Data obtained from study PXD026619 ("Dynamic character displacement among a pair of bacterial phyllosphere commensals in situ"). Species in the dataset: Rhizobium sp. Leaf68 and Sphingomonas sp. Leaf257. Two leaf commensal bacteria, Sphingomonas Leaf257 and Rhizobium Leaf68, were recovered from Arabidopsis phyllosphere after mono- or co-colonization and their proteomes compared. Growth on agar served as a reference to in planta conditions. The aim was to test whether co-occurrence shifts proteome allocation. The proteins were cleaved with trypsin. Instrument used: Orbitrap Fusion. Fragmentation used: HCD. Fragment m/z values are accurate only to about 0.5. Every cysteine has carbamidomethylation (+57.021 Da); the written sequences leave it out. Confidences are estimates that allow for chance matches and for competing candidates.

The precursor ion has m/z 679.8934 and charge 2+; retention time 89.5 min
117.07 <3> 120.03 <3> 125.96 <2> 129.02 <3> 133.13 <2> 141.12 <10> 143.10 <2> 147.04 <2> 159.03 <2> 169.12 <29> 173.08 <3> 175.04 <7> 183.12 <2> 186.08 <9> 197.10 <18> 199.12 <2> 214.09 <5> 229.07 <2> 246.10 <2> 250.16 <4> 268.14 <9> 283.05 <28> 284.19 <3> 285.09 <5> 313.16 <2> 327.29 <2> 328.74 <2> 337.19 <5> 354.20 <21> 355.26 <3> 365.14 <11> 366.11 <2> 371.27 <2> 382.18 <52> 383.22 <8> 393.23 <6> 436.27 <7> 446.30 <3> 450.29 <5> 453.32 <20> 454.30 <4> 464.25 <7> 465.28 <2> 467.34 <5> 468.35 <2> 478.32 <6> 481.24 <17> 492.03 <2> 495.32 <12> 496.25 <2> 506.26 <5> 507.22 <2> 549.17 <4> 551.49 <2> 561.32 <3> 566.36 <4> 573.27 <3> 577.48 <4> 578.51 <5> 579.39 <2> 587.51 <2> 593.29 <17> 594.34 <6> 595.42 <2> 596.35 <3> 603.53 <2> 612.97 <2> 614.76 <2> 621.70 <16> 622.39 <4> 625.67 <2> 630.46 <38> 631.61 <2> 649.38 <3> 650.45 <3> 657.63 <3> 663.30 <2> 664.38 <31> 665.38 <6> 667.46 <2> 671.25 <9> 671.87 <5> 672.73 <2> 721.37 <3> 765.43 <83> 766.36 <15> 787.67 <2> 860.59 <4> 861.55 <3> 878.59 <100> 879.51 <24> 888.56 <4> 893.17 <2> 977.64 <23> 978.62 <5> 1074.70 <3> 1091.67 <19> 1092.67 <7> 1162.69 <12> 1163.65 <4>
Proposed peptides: {"VPANVLTASLFAR": "very high, 99%"}
Elemental formula: C62H103N17O17
Calculated monoisotopic mass: 1357.7718 Da
Cleavages seen: 12 of 12
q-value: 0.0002
Neutral mass: 1357.772 Da
Explained peaks:
F immonium	120.03
a2	169.12
y1	175.04
b2	197.10
y2	246.10
b3-H2O	250.16
b3	268.14
a4	354.20
b4-NH3	365.14
b4-NH3 isotope	366.11
b4	382.18
y3	393.23
a5	453.32
b5-NH3	464.25
b5-NH3 isotope	465.28
b5	481.24
y4	506.26
y4 isotope	507.22
a6	566.36
y5	593.29
y12²⁺	630.46
y6	664.38
y6 isotope	665.38
y7	765.43
y8	878.59
y8 isotope	879.51
y9	977.64
y9 isotope	978.62
y10	1091.67
y10 isotope	1092.67
y11	1162.69
y11 isotope	1163.65